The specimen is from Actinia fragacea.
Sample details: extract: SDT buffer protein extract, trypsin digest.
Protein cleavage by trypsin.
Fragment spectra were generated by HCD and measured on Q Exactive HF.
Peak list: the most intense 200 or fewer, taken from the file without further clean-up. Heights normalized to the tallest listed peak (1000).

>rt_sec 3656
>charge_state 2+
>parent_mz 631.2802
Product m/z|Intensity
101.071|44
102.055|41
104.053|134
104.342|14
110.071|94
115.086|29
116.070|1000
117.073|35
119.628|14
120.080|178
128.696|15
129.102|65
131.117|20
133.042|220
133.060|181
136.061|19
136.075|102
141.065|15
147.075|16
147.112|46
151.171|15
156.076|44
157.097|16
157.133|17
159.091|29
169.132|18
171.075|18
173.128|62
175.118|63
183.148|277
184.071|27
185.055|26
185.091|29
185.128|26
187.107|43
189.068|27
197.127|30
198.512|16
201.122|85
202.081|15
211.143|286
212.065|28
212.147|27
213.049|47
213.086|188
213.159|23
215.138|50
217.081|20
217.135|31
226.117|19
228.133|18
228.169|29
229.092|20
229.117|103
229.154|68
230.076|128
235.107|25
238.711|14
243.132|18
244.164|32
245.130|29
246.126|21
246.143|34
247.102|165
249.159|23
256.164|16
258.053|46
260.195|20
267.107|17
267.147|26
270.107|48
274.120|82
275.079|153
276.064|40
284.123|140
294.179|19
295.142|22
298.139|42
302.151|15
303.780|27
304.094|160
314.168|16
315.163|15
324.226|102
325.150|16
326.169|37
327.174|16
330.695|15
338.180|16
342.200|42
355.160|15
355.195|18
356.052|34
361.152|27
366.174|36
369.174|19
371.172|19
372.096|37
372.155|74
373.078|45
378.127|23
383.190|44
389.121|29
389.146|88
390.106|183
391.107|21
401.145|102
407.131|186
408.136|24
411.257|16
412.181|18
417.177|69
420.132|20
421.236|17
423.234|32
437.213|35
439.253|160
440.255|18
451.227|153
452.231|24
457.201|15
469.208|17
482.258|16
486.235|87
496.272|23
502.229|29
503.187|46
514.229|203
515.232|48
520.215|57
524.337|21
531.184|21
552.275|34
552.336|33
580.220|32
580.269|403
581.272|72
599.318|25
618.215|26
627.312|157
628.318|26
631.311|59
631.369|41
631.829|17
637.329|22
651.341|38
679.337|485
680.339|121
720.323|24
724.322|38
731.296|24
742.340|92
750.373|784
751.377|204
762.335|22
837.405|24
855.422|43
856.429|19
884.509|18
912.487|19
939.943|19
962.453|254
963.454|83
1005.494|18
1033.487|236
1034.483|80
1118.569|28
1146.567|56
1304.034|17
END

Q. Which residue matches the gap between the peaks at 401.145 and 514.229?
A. It works out to 113.084, which fits leucine or isoleucine (L/I) (residue mass 113.084).

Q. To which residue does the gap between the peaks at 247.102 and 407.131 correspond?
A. The step is 160.029; cysteine (C) with carbamidomethylation has residue mass 160.031 and matches it.

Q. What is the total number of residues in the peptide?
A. Residue count: 11.

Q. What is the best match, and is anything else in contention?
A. MGDPIIDLC[Carbamidomethyl]NN (near certain, 99%)

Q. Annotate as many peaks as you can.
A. 104.053 is M immonium | 133.042 is C(cam) immonium | 133.060 is y1+ | 189.068 is b2+ | 229.092 is y2-H2O+ | 230.076 is y2-NH3+ | 247.102 is y2+ | 270.107 is int(GDP) | 304.094 is b3+ | 324.226 is int(PII) | 326.169 is int(DPI) | 327.174 is int(DPI) isotope | 342.200 is int(IID) | 383.190 is int(GDPI) | 389.121 is y3-H2O+ | 389.146 is int(DLC[Carbamidomethyl]) | 390.106 is y3-NH3+ | 391.107 is y3-NH3+ isotope | 401.145 is b4+ | 407.131 is y3+ | 408.136 is y3+ isotope | 439.253 is int(DPII) | 440.255 is int(DPII) isotope | 486.235 is a5+ | 502.229 is int(IDLC[Carbamidomethyl]) | 503.187 is y4-NH3+ | 514.229 is b5+ | 515.232 is b5+ isotope | 520.215 is y4+ | 552.336 is int(PIIDL) | 599.318 is a6+ | 618.215 is y5-NH3+ | 627.312 is b6+ | 628.318 is b6+ isotope | 724.322 is b7-H2O+ | 731.296 is y6-NH3+ | 742.340 is b7+ | 837.405 is b8-H2O+ | 855.422 is b8+ | 856.429 is b8+ isotope

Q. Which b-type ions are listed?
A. b2, b3, b4, b5, b6, b7 and b8.

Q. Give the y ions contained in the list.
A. y1, y2, y3 and y4.

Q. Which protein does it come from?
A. beta-N-acetylhexosaminidase (LOC116300351, A0A6P8IF06, Actinia tenebrosa), residues 692 to 702.